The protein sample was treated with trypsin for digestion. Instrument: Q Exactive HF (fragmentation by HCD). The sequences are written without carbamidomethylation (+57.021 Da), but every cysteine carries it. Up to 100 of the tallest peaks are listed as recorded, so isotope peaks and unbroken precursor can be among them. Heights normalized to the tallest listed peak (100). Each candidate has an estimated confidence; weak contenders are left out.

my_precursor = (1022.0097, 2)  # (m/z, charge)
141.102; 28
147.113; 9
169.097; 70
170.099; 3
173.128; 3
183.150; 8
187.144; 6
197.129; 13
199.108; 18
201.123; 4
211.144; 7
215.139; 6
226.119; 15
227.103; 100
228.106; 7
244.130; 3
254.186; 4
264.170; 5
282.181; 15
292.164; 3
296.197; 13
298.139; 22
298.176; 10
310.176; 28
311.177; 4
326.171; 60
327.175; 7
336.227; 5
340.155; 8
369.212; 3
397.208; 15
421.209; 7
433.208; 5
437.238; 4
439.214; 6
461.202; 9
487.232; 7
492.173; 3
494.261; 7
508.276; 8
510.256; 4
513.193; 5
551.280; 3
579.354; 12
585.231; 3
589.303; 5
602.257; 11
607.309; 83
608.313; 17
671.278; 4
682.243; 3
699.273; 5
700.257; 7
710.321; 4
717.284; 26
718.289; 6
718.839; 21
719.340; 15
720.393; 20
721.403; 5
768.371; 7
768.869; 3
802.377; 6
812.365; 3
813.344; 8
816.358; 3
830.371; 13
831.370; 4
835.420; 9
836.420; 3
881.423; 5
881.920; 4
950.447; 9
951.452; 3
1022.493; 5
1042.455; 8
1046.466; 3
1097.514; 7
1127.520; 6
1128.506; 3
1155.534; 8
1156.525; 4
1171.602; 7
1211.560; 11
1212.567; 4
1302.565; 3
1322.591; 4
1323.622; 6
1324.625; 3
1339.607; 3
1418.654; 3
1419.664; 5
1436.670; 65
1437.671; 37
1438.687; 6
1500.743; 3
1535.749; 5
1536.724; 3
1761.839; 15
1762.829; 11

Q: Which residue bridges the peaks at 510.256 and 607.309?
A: The residue matching the gap of 97.053 is proline (P), residue mass 97.053.

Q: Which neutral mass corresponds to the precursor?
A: The neutral mass is 2042.005 Da, from (m/z − 1.00728) × 2.

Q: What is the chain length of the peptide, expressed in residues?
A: Residues: 18.

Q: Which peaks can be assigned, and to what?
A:
| m/z | ion |
|---|---|
| 141.102 | a2 |
| 147.113 | y1 |
| 169.097 | b2 |
| 170.099 | b2 iso1 |
| 183.150 | int. PI-CO |
| 197.129 | int. VP |
| 199.108 | int. PE-CO |
| 211.144 | int. PI |
| 226.119 | int. PQ |
| 227.103 | int. PE |
| 228.106 | int. PE iso1 |
| 254.186 | a3 |
| 264.170 | b3-H2O |
| 282.181 | b3 |
| 292.164 | y2-H2O |
| 298.139 | int. PAE |
| 310.176 | y2 |
| 311.177 | y2 iso1 |
| 326.171 | int. PEV |
| 327.175 | int. PEV iso1 |
| 397.208 | int. DIPA |
| 421.209 | y3-H2O |
| 437.238 | int. PIPE |
| 461.202 | int. PAEY |
| 487.232 | int. PQNF |
| 492.173 | int. NFDD |
| 508.276 | b5 |
| 510.256 | y4 |
| 551.280 | int. PEVPQ |
| 589.303 | y5-H2O |
| 602.257 | int. PQNFD |
| 607.309 | y5 |
| 608.313 | y5 iso1 |
| 710.321 | y12-NH3++ |
| 717.284 | int. PQNFDD |
| 718.289 | int. PQNFDD iso1 |
| 718.839 | y12++ |
| 719.340 | y12++ iso1 |
| 720.393 | y6 |
| 721.403 | y6 iso1 |
| 768.371 | y13++ |
| 768.869 | y13++ iso1 |
| 835.420 | y7 |
| 836.420 | y7 iso1 |
| 881.423 | y15++ |
| 881.920 | y15++ iso1 |
| 950.447 | y8 |
| 951.452 | y8 iso1 |
| 1097.514 | y9 |
| 1211.560 | y10 |
| 1212.567 | y10 iso1 |
| 1322.591 | y11-NH3 |
| 1323.622 | b12 |
| 1324.625 | b12 iso1 |
| 1339.607 | y11 |
| 1418.654 | y12-H2O |
| 1419.664 | y12-H2O iso1 |
| 1436.670 | y12 |
| 1437.671 | y12 iso1 |
| 1535.749 | y13 |
| 1761.839 | y15 |
| 1762.829 | y15 iso1 |

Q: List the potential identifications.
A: APIPEVPQNFDDIPAEYK (99%)

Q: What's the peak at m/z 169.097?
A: The ion b2 gives the peak at m/z 169.097; it corresponds to the first 2 residues (AP), charge 1+.

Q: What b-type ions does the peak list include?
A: b2, b3, b5 and b12.

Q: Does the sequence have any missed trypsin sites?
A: Missed sites: 0.